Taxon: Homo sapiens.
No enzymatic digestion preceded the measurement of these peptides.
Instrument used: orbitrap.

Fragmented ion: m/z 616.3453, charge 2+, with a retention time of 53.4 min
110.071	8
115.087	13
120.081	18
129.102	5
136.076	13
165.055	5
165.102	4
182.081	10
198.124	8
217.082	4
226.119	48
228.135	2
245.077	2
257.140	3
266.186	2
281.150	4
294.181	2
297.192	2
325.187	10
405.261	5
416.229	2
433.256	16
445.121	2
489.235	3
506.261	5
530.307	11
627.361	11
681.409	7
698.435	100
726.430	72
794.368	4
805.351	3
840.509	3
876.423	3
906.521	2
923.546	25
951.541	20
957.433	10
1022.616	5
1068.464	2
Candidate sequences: {"RLYPPVPQVY": "99%"}
Modified residues: none; Formula: C60H90N14O14; Explained intensity: 65%; Backbone bonds with an ion: 6 of 9; From protein: Cytochrome P450 4B1 (CYP4B1, P13584); Protein positions: 375-384; Taxon: Homo sapiens; Precursor neutral mass: 1230.676 Da; Order not shown by the fragments: R1-Y3, P7-Q8
Fragment ions:
110.071	8 (?)
115.087	13 (?)
120.081	18 (?)
129.102	5 (?)
136.076	13 (imm Y)
165.055	5 (?)
165.102	4 (?)
182.081	10 (y1)
198.124	8 (?)
217.082	4 (?)
226.119	48 (?)
228.135	2 (?)
245.077	2 (?)
257.140	3 (?)
266.186	2 (?)
281.150	4 (y2)
294.181	2 (PPV internal)
297.192	2 (?)
325.187	10 (VPQ internal)
405.261	5 (a3)
416.229	2 (b3-NH3)
433.256	16 (b3)
445.121	2 (?)
489.235	3 (y4-NH3)
506.261	5 (y4)
530.307	11 (b4)
627.361	11 (b5)
681.409	7 (?)
698.435	100 (a6)
726.430	72 (b6)
794.368	4 (?)
805.351	3 (?)
840.509	3 (?)
876.423	3 (?)
906.521	2 (?)
923.546	25 (a8)
951.541	20 (b8)
957.433	10 (?)
1022.616	5 (?)
1068.464	2 (?)